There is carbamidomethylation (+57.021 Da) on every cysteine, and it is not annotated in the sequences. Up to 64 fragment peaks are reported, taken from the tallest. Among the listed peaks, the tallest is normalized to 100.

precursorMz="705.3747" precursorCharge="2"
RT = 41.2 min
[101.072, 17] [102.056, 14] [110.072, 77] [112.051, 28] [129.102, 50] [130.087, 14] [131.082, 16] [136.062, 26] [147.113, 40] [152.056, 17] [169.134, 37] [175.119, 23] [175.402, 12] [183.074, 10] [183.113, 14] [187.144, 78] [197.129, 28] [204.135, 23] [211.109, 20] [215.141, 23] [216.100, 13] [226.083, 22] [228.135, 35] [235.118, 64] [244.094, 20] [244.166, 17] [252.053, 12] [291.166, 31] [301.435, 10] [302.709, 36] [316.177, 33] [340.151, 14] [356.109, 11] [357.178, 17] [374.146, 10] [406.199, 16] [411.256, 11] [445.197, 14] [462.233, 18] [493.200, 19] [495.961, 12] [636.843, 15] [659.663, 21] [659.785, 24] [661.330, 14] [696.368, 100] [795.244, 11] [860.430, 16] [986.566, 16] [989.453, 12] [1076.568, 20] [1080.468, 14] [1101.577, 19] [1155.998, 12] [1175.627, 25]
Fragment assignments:
Imm-Q: 101.072
Imm-H: 110.072
y1-H2O: 129.102
y1-NH3: 130.087
y1: 147.113
y2: 204.135
b2: 235.118
y3: 291.166
b3-H2O: 316.177
int. QLD: 357.178
y4: 406.199
y12^2+: 636.843
p-H2O^2+: 696.368
y10: 1076.568
b10-H2O: 1101.577
y11: 1175.627
Possible identities:
1. HPVLTSQQLDSGK (prob. 0.99)
PTMs: none | Chemical formula: C60H100N18O21 | Monoisotopic mass: 1408.7310 Da | Share of listed intensity explained: 43% | Backbone bonds with an ion: 7 of 12 | Source protein: Transmembrane protein 65 (tag-321, Q95QS6) | Location: 165-177 | Taxon: Caenorhabditis elegans | Order not shown by the fragments: L4-L9

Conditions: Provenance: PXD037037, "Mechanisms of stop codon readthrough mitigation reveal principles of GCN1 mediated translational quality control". Species in the dataset: Caenorhabditis elegans and Homo sapiens. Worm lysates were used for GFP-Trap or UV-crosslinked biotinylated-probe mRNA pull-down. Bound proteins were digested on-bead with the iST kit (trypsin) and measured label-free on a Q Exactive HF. Digestion: trypsin. Fragmentation: HCD; instrument: Q Exactive HF.